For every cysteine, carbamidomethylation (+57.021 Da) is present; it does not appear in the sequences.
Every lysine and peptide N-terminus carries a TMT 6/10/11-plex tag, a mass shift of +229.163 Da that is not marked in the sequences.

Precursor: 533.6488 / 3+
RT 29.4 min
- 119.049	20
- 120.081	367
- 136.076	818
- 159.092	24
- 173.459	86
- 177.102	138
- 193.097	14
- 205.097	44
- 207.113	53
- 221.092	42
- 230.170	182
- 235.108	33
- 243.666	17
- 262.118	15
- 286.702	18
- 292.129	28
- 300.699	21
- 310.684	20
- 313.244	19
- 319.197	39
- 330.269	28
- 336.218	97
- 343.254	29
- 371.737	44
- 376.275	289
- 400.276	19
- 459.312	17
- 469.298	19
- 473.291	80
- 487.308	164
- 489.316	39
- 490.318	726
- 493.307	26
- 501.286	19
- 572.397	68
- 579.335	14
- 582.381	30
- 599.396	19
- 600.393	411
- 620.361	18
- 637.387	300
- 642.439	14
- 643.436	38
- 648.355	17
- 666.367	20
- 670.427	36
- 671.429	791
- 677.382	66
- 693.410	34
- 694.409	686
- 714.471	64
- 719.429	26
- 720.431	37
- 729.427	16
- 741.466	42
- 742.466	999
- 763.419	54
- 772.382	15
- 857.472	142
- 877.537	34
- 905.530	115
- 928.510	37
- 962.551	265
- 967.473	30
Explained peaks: immonium F (120.081), immonium Y (136.076), int. GF-CO (177.102), int. YG-CO (193.097), int. GF (205.097), int. AY-CO (207.113), int. YG (221.092), cleaved tag (230.170), int. AY (235.108), int. FN (262.118), int. AYG (292.129), y3-NH3(2+) (310.684), y3(2+) (319.197), b1 (343.254), y1 (376.275), b2 (400.276), a3 (459.312), b3-H2O (469.298), y2-NH3 (473.291), b3 (487.308), y2 (490.318), a4 (572.397), b4-H2O (582.381), b4 (600.393), y3-NH3 (620.361), y3 (637.387), a5 (643.436), b5 (671.429), y4-NH3 (677.382), y4 (694.409), a6 (714.471), b6 (742.466), y5 (857.472), a7 (877.537), b7 (905.530), y6 (928.510), b8 (962.551)
Possible sequences:
1) LGSIAAYGFNK [very strong]
Calculated mass: 1597.9234 Da
Precursor mass error: +0.7 ppm
Share of listed intensity explained: 90%
Source protein: Cytosolic 5'-nucleotidase 1B (NT5C1B, Q96P26)
Neutral mass: 1597.925 Da
Residues the ladder does not order: none

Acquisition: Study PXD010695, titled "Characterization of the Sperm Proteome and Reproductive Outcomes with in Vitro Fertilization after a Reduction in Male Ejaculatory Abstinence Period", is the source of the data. The sample material stems from Homo sapiens. Sample conditions: material: sperm from semen; clinical group: normal. Protease for the digest: trypsin. Instrument used: Orbitrap Fusion. Fragmentation used: HCD.